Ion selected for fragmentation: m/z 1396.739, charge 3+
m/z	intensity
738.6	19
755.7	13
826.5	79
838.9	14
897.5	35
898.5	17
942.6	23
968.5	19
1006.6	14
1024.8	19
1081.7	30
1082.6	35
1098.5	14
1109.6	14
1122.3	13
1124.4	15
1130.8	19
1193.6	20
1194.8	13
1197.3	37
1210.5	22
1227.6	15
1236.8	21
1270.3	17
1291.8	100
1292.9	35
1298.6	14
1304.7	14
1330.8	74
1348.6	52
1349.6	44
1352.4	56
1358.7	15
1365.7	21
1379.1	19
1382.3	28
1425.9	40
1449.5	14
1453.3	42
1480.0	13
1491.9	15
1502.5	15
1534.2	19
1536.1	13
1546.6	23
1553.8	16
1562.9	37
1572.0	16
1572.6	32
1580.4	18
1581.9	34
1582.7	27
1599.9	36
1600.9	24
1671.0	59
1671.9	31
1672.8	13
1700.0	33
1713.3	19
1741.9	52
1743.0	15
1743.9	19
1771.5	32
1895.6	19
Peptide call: [TMTpro]-TVFIQEFTETVAANSSFSQSFAVTPILAASC[Carbamidomethyl]QK[TMTpro] (0.90)
Modifications: a TMTpro tag on the N-terminus, carbamidomethylation on C31 and a TMTpro tag on K33
Elemental formula: C176[13C]14H297N41[15N]4O58S
Matched intensity: 40%
Source protein: Arrestin-C (ARR3, P36575)
Position in protein: 249-281
Protein's organism: Homo sapiens
Residues whose order the peaks leave open: T1-V11, N14-F21, V23-T24, P25-I26, S30-K33
Annotation:
mz,ion
826.5,y4
897.5,y5
898.5,y5 iso1
968.5,y6
1006.6,y16(2+) or b16-18(2+)
1081.7,y7
1291.8,y9
1292.9,y9 iso1
1304.7,b21-18(2+)
1449.5,b24(2+)
1491.9,y11
1562.9,y12
1572.0,a11
1581.9,b11-18
1582.7,b11-18 iso1
1599.9,b11
1600.9,b11 iso1
1671.0,b12
1671.9,b12 iso1
1741.9,b13
1743.0,b13 iso1

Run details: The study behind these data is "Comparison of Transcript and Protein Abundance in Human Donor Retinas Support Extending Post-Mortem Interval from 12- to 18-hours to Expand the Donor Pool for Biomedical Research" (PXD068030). Taxonomy: Homo sapiens. Proteins were cut into peptides with trypsin. Acquired on Orbitrap Eclipse with CID. Fragment tolerance: 0.5 m/z.